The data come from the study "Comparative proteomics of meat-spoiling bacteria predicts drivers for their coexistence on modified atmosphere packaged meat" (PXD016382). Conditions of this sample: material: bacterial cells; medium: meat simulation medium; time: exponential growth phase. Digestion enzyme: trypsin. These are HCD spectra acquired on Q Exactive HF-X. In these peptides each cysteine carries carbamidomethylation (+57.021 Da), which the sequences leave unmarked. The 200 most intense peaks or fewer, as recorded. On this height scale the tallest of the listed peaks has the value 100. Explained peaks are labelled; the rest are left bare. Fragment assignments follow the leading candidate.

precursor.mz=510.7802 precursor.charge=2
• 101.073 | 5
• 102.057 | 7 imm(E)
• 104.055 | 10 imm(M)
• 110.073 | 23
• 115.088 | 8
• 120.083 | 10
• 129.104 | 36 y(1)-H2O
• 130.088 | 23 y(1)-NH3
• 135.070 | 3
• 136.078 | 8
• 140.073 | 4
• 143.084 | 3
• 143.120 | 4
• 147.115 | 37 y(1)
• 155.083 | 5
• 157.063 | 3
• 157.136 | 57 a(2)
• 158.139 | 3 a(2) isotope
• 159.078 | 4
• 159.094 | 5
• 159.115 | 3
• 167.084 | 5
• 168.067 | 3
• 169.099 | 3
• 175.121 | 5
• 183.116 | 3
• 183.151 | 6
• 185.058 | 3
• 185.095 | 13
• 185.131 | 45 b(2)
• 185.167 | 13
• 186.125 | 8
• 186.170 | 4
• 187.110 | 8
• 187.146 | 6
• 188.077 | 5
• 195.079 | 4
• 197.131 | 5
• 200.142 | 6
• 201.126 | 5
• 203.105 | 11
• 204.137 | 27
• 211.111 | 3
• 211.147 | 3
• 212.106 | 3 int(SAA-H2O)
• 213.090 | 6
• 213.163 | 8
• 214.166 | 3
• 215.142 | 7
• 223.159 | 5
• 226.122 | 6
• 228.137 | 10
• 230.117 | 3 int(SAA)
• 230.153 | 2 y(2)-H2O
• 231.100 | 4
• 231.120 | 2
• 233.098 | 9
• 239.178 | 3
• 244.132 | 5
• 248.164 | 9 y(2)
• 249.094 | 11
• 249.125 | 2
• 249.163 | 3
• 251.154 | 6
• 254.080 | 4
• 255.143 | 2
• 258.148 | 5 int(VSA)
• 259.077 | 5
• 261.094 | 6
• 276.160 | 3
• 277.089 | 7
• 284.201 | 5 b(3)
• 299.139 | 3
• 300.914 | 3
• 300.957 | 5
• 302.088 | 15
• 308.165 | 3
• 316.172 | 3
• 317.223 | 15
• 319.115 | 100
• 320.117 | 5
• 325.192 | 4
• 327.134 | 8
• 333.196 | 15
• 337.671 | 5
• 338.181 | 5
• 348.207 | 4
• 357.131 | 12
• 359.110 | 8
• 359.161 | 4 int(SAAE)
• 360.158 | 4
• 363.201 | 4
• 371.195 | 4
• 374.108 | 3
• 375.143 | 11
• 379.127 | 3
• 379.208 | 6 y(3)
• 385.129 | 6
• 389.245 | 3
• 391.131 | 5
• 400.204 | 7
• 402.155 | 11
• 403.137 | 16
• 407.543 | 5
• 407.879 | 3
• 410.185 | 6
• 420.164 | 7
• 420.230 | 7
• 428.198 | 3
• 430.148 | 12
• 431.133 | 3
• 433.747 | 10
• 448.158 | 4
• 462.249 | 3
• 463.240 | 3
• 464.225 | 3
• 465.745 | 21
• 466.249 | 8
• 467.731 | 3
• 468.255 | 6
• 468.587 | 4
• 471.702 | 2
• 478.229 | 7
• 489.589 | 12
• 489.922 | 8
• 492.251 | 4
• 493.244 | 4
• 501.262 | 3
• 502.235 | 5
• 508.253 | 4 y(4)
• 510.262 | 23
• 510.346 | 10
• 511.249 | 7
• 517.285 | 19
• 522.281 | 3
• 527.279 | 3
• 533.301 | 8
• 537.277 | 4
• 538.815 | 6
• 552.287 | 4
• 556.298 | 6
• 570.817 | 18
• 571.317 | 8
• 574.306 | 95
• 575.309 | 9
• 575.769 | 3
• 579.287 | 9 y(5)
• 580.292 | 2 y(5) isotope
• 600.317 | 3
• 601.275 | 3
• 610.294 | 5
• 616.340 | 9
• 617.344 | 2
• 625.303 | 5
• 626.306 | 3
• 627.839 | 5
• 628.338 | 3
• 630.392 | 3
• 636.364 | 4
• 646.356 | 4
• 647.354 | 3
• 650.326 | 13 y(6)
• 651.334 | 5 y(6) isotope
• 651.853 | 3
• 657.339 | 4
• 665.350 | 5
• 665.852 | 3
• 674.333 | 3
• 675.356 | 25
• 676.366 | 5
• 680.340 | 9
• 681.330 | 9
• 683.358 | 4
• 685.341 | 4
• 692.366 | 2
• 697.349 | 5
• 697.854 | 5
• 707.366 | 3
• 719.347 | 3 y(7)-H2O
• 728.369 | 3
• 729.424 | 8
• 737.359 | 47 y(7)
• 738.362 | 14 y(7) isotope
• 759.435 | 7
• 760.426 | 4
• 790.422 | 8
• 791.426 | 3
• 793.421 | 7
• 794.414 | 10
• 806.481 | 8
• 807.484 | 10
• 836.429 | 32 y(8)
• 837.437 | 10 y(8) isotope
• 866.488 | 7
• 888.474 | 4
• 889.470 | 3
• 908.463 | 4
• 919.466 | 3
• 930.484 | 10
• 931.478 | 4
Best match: ALVSAAEMTK - almost certain
PTMs: none
Chemical formula: C43H77N11O15S
Mass error: +13.4 ppm
Protein: Class II fructose-bisphosphate aldolase (RAK27_14945, A0AAW9KCY8)
Protein positions: 2-11
Measured neutral mass: 1019.546 Da